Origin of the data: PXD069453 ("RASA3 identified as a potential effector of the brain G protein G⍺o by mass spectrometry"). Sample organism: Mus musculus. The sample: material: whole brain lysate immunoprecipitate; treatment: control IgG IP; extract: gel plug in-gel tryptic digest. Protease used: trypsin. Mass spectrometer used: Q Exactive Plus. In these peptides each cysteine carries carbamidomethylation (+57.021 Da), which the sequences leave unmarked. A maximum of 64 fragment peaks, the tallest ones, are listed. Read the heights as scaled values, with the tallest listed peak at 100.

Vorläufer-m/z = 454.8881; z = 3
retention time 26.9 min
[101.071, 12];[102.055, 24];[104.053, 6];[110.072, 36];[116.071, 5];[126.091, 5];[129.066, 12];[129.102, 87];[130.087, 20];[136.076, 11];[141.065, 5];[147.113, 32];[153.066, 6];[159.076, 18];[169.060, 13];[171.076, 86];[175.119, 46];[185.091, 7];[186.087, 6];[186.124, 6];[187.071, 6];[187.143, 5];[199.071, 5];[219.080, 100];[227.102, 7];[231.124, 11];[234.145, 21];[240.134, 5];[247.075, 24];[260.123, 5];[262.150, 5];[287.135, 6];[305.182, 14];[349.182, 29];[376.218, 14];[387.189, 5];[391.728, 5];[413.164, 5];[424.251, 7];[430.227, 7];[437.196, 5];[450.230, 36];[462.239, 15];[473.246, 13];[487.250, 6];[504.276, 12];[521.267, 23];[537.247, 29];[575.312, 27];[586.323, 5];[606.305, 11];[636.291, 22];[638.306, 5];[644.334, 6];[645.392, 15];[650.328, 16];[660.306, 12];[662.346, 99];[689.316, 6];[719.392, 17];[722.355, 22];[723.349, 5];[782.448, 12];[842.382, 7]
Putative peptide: AKETPEADATSSR (near certain, 99%)
Modifications: none
Precursor mass error: +0.1 ppm
Cleavages seen: 7 of 12
Measured neutral mass: 1361.642 Da
Interpreted peaks: 102.055 (imm. E) | 175.119 (y1) | 262.150 (y2) | 349.182 (y3) | 430.227 (b4) | 450.230 (y4) | 521.267 (y5) | 636.291 (y6) | 638.306 (b6-H2O) | 689.316 (y7-H2O) | 842.382 (b8)